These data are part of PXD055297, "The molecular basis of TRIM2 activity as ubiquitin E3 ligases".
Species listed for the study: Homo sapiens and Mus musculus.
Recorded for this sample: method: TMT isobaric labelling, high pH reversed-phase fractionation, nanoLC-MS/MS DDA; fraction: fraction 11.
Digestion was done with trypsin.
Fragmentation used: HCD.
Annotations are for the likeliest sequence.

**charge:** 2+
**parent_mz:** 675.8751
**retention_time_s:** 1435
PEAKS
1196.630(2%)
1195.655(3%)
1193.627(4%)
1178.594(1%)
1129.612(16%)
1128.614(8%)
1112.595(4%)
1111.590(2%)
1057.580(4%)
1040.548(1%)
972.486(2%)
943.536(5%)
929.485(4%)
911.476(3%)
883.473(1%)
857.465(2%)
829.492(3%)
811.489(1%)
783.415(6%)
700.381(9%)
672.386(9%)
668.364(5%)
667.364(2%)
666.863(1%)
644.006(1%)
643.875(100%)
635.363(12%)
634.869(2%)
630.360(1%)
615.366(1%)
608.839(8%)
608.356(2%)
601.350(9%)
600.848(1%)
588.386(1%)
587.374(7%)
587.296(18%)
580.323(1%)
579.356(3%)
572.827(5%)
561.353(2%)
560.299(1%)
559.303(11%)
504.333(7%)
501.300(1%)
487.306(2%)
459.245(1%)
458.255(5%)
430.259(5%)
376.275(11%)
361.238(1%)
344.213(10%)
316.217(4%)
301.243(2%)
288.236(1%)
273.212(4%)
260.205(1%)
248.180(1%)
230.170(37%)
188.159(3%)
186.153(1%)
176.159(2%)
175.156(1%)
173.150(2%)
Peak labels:
y1 +K[TMT6plex]	376.275
y2 +Q	504.333
b1 +[TMT6plex]-N	344.213
b2 +N	458.255
b3 +E	587.296
b4 +L	700.381
y2-NH3	487.306
y3-CH4SO	587.374
y5-CH4SO	829.492
y6-CH4SO	943.536
b5-CH4SO	783.415
b6-CH4SO	911.476
a1	316.217
a2	430.259
a3	559.303
a4	672.386
parent-CH4SO^2+	643.875
parent-H2O^2+	666.863
parent-NH3^2+	667.364
intact tag	230.170
Best hit: [TMT6plex]-NNELM[Oxidation]QK[TMT6plex]
P(correct): 99%
Close rivals: n/a
Molecular formula: C51[13C]8H101N13[15N]2O18S
Theoretical neutral mass: 1349.7379 Da
Backbone bonds with an ion: 6 of 6
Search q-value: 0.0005
Measured neutral mass: 1349.736 Da
Residues the ladder does not order: none